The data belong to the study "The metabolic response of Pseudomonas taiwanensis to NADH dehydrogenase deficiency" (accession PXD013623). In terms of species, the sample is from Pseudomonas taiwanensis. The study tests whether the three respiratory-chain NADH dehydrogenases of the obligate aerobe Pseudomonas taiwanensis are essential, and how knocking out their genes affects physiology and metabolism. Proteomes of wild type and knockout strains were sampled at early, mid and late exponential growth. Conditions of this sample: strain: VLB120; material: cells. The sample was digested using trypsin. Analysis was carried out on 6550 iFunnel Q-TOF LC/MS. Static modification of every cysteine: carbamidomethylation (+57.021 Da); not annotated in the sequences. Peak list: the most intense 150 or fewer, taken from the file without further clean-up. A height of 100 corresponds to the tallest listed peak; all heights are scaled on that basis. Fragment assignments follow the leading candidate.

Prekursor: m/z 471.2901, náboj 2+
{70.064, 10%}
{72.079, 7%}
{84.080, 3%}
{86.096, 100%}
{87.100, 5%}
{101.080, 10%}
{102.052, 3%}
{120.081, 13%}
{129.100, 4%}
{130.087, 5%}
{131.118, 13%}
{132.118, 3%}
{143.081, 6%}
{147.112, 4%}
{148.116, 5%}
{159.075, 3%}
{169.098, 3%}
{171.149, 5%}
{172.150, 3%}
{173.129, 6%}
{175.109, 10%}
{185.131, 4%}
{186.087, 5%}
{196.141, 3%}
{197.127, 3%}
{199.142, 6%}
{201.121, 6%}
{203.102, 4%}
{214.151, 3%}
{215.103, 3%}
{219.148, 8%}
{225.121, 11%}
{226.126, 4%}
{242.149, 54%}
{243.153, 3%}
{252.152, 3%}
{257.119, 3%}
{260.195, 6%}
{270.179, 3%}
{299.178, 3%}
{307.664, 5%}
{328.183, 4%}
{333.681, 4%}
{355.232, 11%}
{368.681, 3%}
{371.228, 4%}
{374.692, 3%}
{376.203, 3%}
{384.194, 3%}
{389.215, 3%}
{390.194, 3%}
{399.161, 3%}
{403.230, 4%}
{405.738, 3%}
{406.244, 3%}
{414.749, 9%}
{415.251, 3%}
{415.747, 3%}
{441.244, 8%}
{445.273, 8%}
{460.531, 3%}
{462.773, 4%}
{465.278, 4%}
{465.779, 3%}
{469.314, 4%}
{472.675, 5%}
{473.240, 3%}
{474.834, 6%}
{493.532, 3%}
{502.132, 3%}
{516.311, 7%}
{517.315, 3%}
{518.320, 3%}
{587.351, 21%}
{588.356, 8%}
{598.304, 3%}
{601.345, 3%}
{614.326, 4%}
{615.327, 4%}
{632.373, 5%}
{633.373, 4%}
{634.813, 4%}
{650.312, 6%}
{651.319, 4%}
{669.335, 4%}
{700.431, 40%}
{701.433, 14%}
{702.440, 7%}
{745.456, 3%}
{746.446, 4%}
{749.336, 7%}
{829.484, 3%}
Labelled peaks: 147.112 is y1 +K, 260.195 is y2 +L, 445.273 is y4 +GQ, 516.311 is y5 +A, 587.351 is y6 +A, 700.431 is y7 +L, 414.749 is y8(2+) +Q, 242.149 is b2 +LQ, 355.232 is b3 +L, 129.100 is y1-18, 130.087 is y1-17, 371.228 is y3-17, 225.121 is b2-17, 214.151 is a2, 462.773 is parent-17(2+), 143.081 is internal AA, 186.087 is internal GQ, 84.080 is imm(K-17), 86.096 is imm(L/I), 87.100 is imm(L/I) M+1, 226.126 is b2-17 M+1, 243.153 is b2 M+1, 415.251 is y8(2+) M+1, 517.315 is y5 M+1, 588.356 is y6 M+1, 701.433 is y7 M+1, 702.440 is y7 M+2
Proposed peptides: {"LQLAAGQLK": "99%"}
Cleavages seen: 7 of 8
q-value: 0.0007
Taxon: Pseudomonas taiwanensis
Neutral mass: 940.566 Da
Order taken from the database: G6-Q7